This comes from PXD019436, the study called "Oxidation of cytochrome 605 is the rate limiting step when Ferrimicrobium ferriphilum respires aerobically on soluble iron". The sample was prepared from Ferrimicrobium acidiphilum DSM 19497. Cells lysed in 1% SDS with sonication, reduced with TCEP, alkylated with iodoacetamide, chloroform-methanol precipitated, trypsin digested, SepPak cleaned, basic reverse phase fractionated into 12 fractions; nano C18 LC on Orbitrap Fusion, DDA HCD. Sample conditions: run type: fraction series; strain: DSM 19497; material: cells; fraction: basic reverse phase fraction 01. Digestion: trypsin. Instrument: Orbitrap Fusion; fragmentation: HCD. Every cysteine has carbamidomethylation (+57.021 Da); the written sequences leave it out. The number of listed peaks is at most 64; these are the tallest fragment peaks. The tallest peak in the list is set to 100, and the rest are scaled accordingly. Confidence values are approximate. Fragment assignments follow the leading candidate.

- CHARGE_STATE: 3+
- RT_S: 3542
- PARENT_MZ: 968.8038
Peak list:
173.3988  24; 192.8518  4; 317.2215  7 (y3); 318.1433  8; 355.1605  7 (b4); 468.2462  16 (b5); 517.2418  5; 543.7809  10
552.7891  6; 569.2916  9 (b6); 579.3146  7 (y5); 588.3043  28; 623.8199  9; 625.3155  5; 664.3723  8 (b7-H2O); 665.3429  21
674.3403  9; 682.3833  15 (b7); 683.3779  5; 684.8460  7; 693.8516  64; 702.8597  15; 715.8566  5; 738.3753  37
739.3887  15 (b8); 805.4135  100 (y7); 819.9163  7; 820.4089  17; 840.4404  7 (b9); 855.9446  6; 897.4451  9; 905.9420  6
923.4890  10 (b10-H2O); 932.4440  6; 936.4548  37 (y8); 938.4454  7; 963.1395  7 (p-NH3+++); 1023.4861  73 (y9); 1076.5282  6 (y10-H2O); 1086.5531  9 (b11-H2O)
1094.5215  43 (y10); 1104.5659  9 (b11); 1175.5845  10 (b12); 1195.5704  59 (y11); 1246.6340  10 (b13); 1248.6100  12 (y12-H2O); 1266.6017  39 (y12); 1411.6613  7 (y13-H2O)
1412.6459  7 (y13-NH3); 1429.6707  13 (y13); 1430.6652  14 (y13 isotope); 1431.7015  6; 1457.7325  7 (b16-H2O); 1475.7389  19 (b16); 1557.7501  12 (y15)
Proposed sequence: APADITIGTTYAATGAYATASMPEFDGLK [good] or PAADITIGTTYAATGAYATASMPEFDGLK [speculative]
The order of two neighbouring residues is in doubt.
Modifications: none; Molecular formula: C129H198N30O44S; Calculated monoisotopic mass: 2903.3899 Da; Precursor error: -0.1 ppm; Backbone bonds with an ion: 19 of 28; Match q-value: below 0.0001; Protein match: Leucine-specific-binding protein (livK, A0A0D8FQH3); Position in protein: 39-67; Protein's organism: Ferrimicrobium acidiphilum; Precursor neutral mass: 2903.390 Da